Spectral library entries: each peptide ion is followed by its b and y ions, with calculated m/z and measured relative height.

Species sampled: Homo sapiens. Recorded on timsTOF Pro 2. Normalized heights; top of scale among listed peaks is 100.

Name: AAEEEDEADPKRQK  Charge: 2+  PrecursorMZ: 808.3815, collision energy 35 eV
272.124 | 35.7 [b3]
275.171 | 14.6 [y2]
401.167 | 41.5 [b4]
530.209 | 22.8 [b5]
559.367 | 5.8 [y4]
645.236 | 22.8 [b6]
656.420 | 100.0 [y5]
771.447 | 14.6 [y6]
774.279 | 37.4 [b7]
842.484 | 26.9 [y7]
845.316 | 19.9 [b8]
960.343 | 15.8 [b9]
971.527 | 15.8 [y8]
1057.396 | 7.0 [b10]
1086.554 | 14.6 [y9]
1215.596 | 14.6 [y10]
1341.592 | 29.2 [b12]
1344.639 | 25.7 [y11]

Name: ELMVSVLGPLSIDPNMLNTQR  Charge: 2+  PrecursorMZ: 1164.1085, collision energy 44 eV
473.243 | 16.4 [b4]
518.268 | 83.6 [y4]
631.352 | 40.3 [y5]
659.343 | 52.2 [b6]
762.393 | 100.0 [y6]
772.427 | 29.9 [b7]
829.449 | 91.1 [b8]
876.436 | 29.9 [y7]
973.488 | 16.4 [y8]
1039.586 | 73.1 [b10]
1088.515 | 14.9 [y9]
1201.599 | 91.1 [y10]
1354.729 | 97.0 [b13]
1498.768 | 44.8 [y13]
1555.790 | 82.1 [y14]

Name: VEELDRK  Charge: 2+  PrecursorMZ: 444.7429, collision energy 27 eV
229.118 | 30.1 [b2]
303.214 | 39.9 [y2]
358.161 | 21.8 [b3]
418.241 | 25.9 [y3]
531.325 | 34.2 [y4]
660.367 | 100.0 [y5]
742.373 | 17.6 [b6]
789.410 | 31.6 [y6]

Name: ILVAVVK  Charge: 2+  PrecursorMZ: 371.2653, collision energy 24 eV
246.181 | 36.3 [y2]
345.250 | 30.3 [y3]
397.281 | 30.3 [b4]
416.287 | 47.0 [y4]
515.355 | 100.0 [y5]
628.439 | 66.7 [y6]

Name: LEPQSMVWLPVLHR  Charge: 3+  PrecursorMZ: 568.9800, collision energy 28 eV
243.134 | 5.2 [b2]
311.195 | 9.6 [y5++]
367.737 | 15.1 [y6++]
425.262 | 10.4 [y3]
468.245 | 10.0 [b4]
524.330 | 6.1 [y4]
619.347 | 7.5 [y10++]
621.383 | 100.0 [y5]
683.377 | 7.2 [y11++]
686.318 | 2.5 [b6]
731.903 | 40.1 [y12++]
734.467 | 10.5 [y6]
785.386 | 20.7 [b7]
796.424 | 6.6 [y13++]
920.547 | 7.9 [y7]
971.466 | 2.9 [b8]
1019.615 | 7.1 [y8]
1237.687 | 8.9 [y10]

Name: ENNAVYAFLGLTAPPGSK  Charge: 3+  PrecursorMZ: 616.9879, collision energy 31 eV
243.140 | 24.4 [y5++]
358.136 | 5.9 [b3]
385.724 | 20.7 [y8++]
388.219 | 17.2 [y4]
414.235 | 9.8 [y9++]
429.173 | 13.3 [b4]
485.272 | 100.0 [y5]
528.241 | 8.3 [b5]
556.309 | 6.5 [y6]
657.357 | 31.1 [y7]
661.361 | 15.2 [y13++]
691.305 | 13.7 [b6]
762.342 | 8.5 [b7]
770.441 | 17.4 [y8]
803.435 | 4.3 [y16++]
827.462 | 28.9 [y9]
909.410 | 22.0 [b8]
940.546 | 10.7 [y10]
1022.494 | 2.6 [b9]
1079.516 | 10.2 [b10]
1087.615 | 16.1 [y11]
1158.652 | 10.0 [y12]
1364.684 | 2.2 [b13]

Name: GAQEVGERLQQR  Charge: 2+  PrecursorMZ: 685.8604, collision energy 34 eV
386.167 | 45.9 [b4]
542.257 | 95.9 [b6]
544.320 | 74.3 [y4]
671.299 | 86.5 [b7]
700.421 | 100.0 [y5]
827.401 | 75.7 [b8]
940.485 | 17.6 [b9]
985.554 | 56.7 [y8]
1196.602 | 91.9 [b11]

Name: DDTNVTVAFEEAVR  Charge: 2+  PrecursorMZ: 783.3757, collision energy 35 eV
231.061 | 11.1 [b2]
274.187 | 10.0 [y2]
332.109 | 3.6 [b3]
345.224 | 14.4 [y3]
446.152 | 27.2 [b4]
474.267 | 6.4 [y4]
545.220 | 34.8 [b5]
603.310 | 19.9 [y5]
646.268 | 16.4 [b6]
745.336 | 22.3 [b7]
750.378 | 29.6 [y6]
816.373 | 8.3 [b8]
821.415 | 100.0 [y7]
920.484 | 20.2 [y8]
963.442 | 6.7 [b9]
1021.531 | 48.6 [y9]
1120.600 | 9.0 [y10]
1221.527 | 7.1 [b11]
1234.643 | 9.5 [y11]
1292.564 | 6.9 [b12]

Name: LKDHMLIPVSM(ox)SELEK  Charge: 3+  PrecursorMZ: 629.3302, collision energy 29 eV
276.155 | 19.1 [y2]
357.213 | 9.4 [b3]
369.702 | 24.7 [b6++]
420.194 | 19.1 [y7++]
426.244 | 54.3 [b7++]
469.729 | 21.0 [y8++]
474.770 | 23.2 [b8++]
494.272 | 19.1 [b4]
518.255 | 43.5 [y9++]
524.305 | 21.7 [b9++]
567.821 | 20.6 [b10++]
574.797 | 22.5 [y10++]
605.314 | 25.1 [y5]
625.313 | 17.6 [b5]
631.339 | 13.9 [y11++]
684.854 | 44.6 [b12++]
738.397 | 38.9 [b6]
752.349 | 24.3 [y6]
765.389 | 20.2 [y13++]
839.382 | 27.3 [y7]
851.481 | 100.0 [b7]
938.450 | 29.2 [y8]
1035.503 | 37.5 [y9]
1047.602 | 12.0 [b9]